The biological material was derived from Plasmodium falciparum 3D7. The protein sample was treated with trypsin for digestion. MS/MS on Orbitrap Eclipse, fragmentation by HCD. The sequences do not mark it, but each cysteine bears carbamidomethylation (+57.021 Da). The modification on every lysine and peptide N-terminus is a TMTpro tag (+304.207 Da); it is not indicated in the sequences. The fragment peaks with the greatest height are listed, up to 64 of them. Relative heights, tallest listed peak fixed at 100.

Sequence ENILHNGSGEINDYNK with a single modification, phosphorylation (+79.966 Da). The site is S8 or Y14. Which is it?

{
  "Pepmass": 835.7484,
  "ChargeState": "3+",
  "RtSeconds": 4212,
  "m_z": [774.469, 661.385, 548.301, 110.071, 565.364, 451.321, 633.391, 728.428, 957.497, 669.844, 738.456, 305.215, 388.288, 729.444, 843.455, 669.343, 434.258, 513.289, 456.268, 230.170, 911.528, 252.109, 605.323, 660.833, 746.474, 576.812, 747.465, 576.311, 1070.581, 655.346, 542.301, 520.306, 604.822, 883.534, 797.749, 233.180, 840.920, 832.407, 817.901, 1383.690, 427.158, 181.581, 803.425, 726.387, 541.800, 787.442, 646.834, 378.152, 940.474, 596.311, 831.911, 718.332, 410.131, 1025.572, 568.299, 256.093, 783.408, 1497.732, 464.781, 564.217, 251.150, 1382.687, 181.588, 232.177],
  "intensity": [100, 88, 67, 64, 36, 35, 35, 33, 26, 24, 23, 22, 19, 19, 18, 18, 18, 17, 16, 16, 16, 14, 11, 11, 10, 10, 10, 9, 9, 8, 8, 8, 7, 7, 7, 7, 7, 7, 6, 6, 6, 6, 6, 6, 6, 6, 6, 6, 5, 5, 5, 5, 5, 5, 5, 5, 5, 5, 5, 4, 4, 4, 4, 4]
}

It sits on S8: ENILHNGS[+79.9663]GEINDYNK. y3 at 728.428, y4 at 843.455 and y5 at 957.497 can be matched with the modification on S8, but not with it on Y14.

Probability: 99%
Annotated peaks: immonium H = 110.071, internal LH = 251.150, internal HN = 252.109, tag ion = 305.215, b1 = 434.258, y1 = 451.321, b5²⁺ = 456.268, b6²⁺ = 513.289, a2 = 520.306, b7²⁺ = 541.800, b7²⁺+i = 542.301, b2 = 548.301, y2 = 565.364, b8-H3PO4²⁺ = 576.311, b8-H3PO4²⁺+i = 576.812, b9-H3PO4²⁺ = 604.822, b9-H3PO4²⁺+i = 605.323, a3 = 633.391, b3 = 661.385, b10-H3PO4²⁺ = 669.343, b10-H3PO4²⁺+i = 669.844, b10²⁺ = 718.332, y3 = 728.428, a4 = 746.474, b4 = 774.469, y4 = 843.455, a5 = 883.534, b5 = 911.528, y5-NH3 = 940.474, y5 = 957.497, b6 = 1025.572, y6 = 1070.581, y10-H3PO4 = 1382.687, y10-H3PO4+i = 1383.690